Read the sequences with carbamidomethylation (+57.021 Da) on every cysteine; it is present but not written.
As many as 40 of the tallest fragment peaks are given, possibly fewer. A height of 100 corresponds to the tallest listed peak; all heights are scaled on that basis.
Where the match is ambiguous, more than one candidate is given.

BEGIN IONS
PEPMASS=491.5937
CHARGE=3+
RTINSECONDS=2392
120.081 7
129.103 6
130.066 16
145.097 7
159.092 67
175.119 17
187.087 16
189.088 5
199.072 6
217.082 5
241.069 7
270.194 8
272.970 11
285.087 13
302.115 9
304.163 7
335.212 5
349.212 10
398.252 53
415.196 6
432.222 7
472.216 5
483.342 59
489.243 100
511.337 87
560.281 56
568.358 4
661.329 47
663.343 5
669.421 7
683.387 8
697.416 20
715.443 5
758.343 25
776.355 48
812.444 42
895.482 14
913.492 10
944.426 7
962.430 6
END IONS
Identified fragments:
  175.119 y1 +R
  304.163 y2 +E
  432.222 y3 +Q
  489.243 y4 +G
  560.281 y5 +A
  661.329 y6 +T
  776.355 y7 +D
  962.430 y8 +W
  270.194 b2 +RL
  398.252 b3 +Q
  511.337 b4 +L
  697.416 b5 +W
  349.212 b5++
  812.444 b6 +D
  913.492 b7 +T
  415.196 y3-NH3
  472.216 y4-NH3
  758.343 y7-H2O
  944.426 y8-H2O
  895.482 b7-H2O
  483.342 a4
  669.421 a5
  189.088 int DT-CO
  199.072 int DT-H2O
  217.082 int DT
  302.115 int WD
  159.092 W immonium
Top candidate: RLQLWDTAGQER, 40%; alternatively RLQIWDTAGQER, 40%; alternatively RIQIWDTAGQER, 15%
These differ only by I and L, which have the same mass.
Observed mass: 1471.759 Da

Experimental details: The sample analysed here came from Homo sapiens. Fragmentation method: HCD.